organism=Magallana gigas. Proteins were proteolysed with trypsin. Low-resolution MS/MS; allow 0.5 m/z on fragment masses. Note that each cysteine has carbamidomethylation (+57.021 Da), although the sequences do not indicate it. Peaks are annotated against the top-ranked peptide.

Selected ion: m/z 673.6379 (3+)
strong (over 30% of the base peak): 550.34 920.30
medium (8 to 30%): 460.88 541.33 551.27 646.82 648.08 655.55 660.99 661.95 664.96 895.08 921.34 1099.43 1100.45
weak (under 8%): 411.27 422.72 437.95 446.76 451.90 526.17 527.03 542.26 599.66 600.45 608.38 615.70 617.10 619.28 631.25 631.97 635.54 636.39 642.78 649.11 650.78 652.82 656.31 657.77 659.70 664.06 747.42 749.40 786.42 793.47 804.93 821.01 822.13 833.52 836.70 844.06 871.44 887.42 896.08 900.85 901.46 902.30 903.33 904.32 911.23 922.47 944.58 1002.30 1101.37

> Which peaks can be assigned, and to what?
460.88 b8^2, 526.17 y4, 541.33 y9-18^2, 550.34 y9^2, 664.96 b12-18^2, 786.42 y6, 887.42 y7, 920.30 b8, 921.34 b8 isotope, 944.58 y16^2, 1002.30 y8, 1099.43 y9, 1100.45 y9 isotope

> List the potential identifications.
1) MSCGHFTVPDTLFDYTK (firm, 99%)

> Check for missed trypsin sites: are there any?
No site was missed.